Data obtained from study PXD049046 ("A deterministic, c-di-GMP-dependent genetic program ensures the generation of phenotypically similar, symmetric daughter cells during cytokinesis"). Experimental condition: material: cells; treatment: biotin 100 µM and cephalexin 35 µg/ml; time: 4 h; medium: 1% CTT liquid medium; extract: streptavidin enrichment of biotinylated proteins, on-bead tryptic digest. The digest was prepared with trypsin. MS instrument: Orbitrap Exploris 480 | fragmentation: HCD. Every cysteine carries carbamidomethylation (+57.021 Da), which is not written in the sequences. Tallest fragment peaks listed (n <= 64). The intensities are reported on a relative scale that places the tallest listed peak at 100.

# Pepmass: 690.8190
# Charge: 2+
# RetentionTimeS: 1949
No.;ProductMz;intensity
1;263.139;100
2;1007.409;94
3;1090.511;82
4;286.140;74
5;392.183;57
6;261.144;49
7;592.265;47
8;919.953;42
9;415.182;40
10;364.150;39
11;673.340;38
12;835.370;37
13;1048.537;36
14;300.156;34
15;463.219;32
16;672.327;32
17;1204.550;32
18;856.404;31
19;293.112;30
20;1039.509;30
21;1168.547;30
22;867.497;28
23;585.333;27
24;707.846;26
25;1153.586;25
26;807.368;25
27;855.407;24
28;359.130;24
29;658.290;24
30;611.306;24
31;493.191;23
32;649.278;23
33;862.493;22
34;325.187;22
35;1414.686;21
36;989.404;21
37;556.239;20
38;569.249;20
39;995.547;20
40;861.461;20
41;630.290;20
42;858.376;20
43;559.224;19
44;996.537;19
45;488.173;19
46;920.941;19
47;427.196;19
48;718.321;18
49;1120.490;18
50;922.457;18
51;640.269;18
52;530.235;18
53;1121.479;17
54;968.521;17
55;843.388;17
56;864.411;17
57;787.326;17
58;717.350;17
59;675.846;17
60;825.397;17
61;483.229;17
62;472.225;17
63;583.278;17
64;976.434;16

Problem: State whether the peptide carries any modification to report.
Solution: No modifications to list.

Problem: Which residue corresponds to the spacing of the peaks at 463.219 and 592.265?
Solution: Gap 129.046: glutamate (E), residue mass 129.043.

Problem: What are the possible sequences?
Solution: VYEAEGWDGLEL 99%

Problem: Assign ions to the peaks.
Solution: y2 at 261.14 | b2 at 263.14 | DGL internal at 286.14 | GLE internal at 300.16 | YEA internal at 364.15 | b3 at 392.18 | DGLE internal at 415.18 | b4 at 463.22 | YEAE internal at 493.19 | b5 at 592.27 | b6 at 649.28 | a7 at 807.37 | b7 at 835.37 | b9-H2O at 989.40 | b9 at 1007.41 | b10 at 1120.49

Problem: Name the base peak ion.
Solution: The identity of the m/z 263.139 peak is b2: the first 2 residues (VY), charge 1+.

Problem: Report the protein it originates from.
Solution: Immunity MXAN-0049 protein domain-containing protein (HNV28_30930, A0A7Y4INT7), residues 183 to 194.